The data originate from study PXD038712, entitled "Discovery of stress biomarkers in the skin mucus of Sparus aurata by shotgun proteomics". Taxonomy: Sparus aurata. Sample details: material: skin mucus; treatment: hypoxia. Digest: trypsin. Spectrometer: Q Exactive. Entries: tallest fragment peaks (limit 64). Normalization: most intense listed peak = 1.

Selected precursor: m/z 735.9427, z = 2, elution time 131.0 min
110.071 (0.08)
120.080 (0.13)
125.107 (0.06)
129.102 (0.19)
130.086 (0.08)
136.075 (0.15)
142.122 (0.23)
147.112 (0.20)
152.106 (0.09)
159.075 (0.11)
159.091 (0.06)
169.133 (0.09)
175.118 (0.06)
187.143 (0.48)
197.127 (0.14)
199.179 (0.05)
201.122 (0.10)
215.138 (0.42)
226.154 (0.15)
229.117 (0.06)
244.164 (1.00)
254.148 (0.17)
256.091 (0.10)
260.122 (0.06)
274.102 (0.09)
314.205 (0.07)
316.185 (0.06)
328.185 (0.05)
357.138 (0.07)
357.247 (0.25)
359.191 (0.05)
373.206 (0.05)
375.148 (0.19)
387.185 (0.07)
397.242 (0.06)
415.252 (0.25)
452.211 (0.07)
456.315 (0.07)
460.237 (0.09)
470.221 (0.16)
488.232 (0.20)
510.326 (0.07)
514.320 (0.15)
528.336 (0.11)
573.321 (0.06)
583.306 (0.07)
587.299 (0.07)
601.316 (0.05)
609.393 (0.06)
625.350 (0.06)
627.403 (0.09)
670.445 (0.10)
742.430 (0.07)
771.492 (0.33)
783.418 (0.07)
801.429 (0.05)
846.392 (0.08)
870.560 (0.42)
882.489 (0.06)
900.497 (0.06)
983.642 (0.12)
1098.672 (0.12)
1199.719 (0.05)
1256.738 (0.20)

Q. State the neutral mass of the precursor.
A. 1469.871 Da, which is the difference m/z − 1.00728 multiplied by 2.

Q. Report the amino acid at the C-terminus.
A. K (lysine).

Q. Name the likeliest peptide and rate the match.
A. LTGTDIVTTLVIPK, high

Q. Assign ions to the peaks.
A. y2 244.164, a2 187.143, b2 215.138, y8 870.560, y7 771.492, internal IVTT 415.252, y3 357.247, b5 488.232, y1 147.112, y12 1256.738, internal TGTD 375.148, y1-H2O 129.102, b3-H2O 254.148, b5-H2O 470.221, y2-H2O 226.154, b2-H2O 197.127, y9 983.642, y10 1098.672, internal TG 159.075, y6 670.445, internal VT 201.122, internal GTD-H2O 256.091, a5 460.237, internal GTD 274.102, y1-NH3 130.086, y4 456.315, internal IVT 314.205, internal GTDI 387.185, b8-H2O 783.418, b6-H2O 583.306, internal TTL 316.185, internal TGT 260.122, a6 573.321, internal DI 229.117, b6 601.316, internal DIV 328.185, b4 373.206, b8 801.429, y11 1199.719

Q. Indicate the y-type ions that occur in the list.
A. y1, y2, y3, y4, y6, y7, y8, y9, y10, y11 and y12.